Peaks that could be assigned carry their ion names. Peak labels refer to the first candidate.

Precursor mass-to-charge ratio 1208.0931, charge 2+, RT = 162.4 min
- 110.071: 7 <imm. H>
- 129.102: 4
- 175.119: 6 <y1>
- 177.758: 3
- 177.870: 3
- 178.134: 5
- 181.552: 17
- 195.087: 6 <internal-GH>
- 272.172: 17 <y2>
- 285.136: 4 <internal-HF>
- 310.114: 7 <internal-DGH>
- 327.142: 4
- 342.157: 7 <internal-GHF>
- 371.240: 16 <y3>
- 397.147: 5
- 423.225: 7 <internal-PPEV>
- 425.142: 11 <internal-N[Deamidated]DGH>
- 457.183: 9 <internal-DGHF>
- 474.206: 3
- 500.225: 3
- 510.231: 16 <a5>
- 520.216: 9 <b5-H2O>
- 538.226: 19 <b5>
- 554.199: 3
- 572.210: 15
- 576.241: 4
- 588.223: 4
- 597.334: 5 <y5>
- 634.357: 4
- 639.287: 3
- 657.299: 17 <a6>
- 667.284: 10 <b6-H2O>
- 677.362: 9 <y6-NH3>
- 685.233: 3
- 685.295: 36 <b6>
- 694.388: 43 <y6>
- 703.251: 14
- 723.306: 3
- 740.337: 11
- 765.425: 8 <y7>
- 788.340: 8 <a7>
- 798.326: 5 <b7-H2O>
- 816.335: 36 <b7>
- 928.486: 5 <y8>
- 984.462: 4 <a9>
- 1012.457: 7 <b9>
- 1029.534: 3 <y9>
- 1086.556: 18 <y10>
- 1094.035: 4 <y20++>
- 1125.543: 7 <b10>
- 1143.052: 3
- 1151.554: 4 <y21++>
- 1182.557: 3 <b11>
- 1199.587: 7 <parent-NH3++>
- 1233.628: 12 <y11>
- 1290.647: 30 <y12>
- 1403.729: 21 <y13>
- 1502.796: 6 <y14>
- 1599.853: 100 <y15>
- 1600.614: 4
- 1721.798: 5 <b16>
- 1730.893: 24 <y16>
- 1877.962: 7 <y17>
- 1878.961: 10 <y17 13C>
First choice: LN[Deamidated]DGHFMPVLGFGTYAPPEVPR
Estimated confidence: 98%
Molecular formula: C112H163N27O31S; Precursor error: -0.5 ppm; Intensity explained: 83%; Bonds covered: 18 of 21; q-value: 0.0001

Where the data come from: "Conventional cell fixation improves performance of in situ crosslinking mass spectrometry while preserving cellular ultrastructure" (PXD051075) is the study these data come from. The study covers Escherichia coli and Homo sapiens. Sample details: strain: A549; material: cells; treatment: no fixation; dose: 1 mM labeling reagent; time: 30 min labeling; medium: Ham's F-12K with 10% FBS. The enzyme used for digestion was trypsin. Precursors were fragmented using HCD; instrument: Orbitrap Eclipse.